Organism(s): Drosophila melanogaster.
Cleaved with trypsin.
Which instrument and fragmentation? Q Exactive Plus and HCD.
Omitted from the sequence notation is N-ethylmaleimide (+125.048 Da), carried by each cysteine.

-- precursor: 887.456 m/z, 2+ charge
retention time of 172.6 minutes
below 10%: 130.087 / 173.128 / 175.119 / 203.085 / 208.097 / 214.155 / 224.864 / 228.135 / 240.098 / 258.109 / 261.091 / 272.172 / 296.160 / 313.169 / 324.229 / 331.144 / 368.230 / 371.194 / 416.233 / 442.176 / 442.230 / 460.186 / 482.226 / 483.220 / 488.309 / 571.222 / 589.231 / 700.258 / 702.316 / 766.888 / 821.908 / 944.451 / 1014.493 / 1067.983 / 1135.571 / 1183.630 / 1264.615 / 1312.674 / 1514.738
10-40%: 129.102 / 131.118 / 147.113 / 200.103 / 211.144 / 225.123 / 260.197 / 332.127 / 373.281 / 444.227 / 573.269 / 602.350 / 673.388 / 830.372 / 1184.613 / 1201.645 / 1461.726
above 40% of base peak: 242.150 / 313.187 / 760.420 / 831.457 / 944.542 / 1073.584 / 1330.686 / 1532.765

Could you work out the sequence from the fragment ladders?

From precursor m/z 887.456 and charge 2+, the neutral mass comes to 1772.897 Da.

y series, reading in from the C-terminus, initial value water plus a proton (19.018):
y1 147.113: +128.095 = K
y2 260.197: +113.084 = L/I
y3 373.281: +113.084 = L/I
y4 488.309: +115.028 = D
y5 602.350: +114.041 = N
y6 673.388: +71.038 = A
y7 760.420: +87.032 = S
y8 831.457: +71.037 = A
y9 944.542: +113.085 = L/I
y10 1073.584: +129.042 = E
y11 1201.645: +128.061 = Q
y12 1330.686: +129.041 = E
y13 1461.726: +131.040 = M
y14 1532.765: +71.039 = A
Intact peptide (MH+) less the final y ion: 241.14 = a gap that fits L/I + Q (order open)

Reading the b ions from the N-terminus, with a proton (1.007) as the start:
b2 242.150: +241.143 = a gap that fits L/I + Q (order open)
b3 313.187: +71.037 = A
b4 444.227: +131.040 = M
b5 573.269: +129.042 = E
b7 830.372: +257.103 = a gap that fits A + W, or E + Q (order open)
b9 1014.493: +184.121 = a gap that fits A + L/I (order open)

Sequence with mass gaps: <241.143>AMEQELASANDLLK. Leu and Ile weigh the same, so both are written L.

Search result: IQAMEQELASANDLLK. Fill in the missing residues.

241.143 = IQ (calculated 241.143)
The whole peptide comes to 1772.898 Da, against 1772.897 measured.

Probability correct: 99%
Peak identities:
- 129.102: y1-H2O
- 130.087: y1-NH3
- 147.113: y1
- 200.103: internal QA
- 203.085: internal AM
- 214.155: a2
- 225.123: b2-NH3
- 240.098: internal EQ-H2O
- 242.150: b2
- 258.109: internal EQ
- 260.197: y2
- 261.091: internal ME
- 296.160: b3-NH3
- 313.187: b3
- 331.144: internal QAM
- 332.127: internal AME
- 371.194: internal QEL
- 373.281: y3
- 416.233: y8++
- 442.230: internal QELA
- 444.227: b4
- 460.186: internal QAME
- 488.309: y4
- 573.269: b5
- 602.350: y5
- 673.388: y6
- 760.420: y7
- 766.888: y14++
- 821.908: y15-H2O++
- 830.372: b7
- 831.457: y8
- 944.542: y9
- 1014.493: b9
- 1073.584: y10
- 1183.630: y11-H2O
- 1184.613: y11-NH3
- 1201.645: y11
- 1312.674: y12-H2O
- 1330.686: y12
- 1461.726: y13
- 1532.765: y14